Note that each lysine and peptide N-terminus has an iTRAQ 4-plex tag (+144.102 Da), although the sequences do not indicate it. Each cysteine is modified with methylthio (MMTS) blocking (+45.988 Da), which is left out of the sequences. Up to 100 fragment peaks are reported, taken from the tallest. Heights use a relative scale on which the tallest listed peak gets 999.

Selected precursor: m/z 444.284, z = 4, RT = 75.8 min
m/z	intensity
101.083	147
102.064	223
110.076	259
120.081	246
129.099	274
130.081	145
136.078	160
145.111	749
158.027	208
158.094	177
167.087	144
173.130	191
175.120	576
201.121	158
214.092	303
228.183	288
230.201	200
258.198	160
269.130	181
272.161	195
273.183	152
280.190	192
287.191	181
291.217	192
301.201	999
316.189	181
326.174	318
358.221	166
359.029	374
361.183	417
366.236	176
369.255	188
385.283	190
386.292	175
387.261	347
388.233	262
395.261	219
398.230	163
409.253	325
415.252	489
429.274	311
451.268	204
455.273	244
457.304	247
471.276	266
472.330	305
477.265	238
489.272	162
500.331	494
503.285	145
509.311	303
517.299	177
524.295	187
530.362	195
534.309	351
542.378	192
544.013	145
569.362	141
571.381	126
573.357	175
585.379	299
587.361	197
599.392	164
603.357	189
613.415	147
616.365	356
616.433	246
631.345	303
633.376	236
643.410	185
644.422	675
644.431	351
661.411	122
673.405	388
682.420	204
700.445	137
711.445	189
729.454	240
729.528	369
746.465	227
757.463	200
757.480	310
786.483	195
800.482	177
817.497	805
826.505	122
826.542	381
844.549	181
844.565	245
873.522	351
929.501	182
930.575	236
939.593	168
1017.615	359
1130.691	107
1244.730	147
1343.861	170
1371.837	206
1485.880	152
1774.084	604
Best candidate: LKNLSIALKGER, very high, 99%
Modified residues: only the fixed ones; Formula: C71[13C]9H144N21[15N]3O20; Calculated monoisotopic mass: 1773.1202 Da; Cleavages seen: 10 of 11; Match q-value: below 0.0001; Observed mass: 1773.107 Da
Explained peaks: 158.094 [y1-NH3], 175.120 [y1], 230.201 [a1], 258.198 [b1], 272.161 [internal SIA], 361.183 [y3], 409.253 [y6++], 500.331 [internal KNL], 509.311 [y8++], 571.381 [b8++], 587.361 [internal KNLS], 616.433 [a3], 633.376 [y4], 644.431 [b3], 746.465 [y5], 800.482 [y6-NH3], 817.497 [y6], 826.542 [b5-H2O], 844.549 [b5], 930.575 [y7], 1017.615 [y8], 1130.691 [y9], 1244.730 [y10]

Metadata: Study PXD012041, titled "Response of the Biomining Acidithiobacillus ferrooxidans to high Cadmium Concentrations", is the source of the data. This one is from Acidithiobacillus ferrooxidans ATCC 53993. Cells washed, sonicated; proteins precipitated, reduced (TCEP), alkylated (MMTS), trypsin-digested, iTRAQ 4-plex labelled (114 control, 115 adapted 100 mM CdSO4, 116 75 mM CdSO4 shock), pooled; nanoLC C18 250 min gradient, TripleTOF 5600 IDA. The sample: strain: ATCC 53993; material: cells; itraq mix: control (114), adapted to 100 mM CdSO4 (115), 60 min shock in 75 mM CdSO4 (116). Proteins were digested with trypsin. The spectra were recorded on TripleTOF 5600.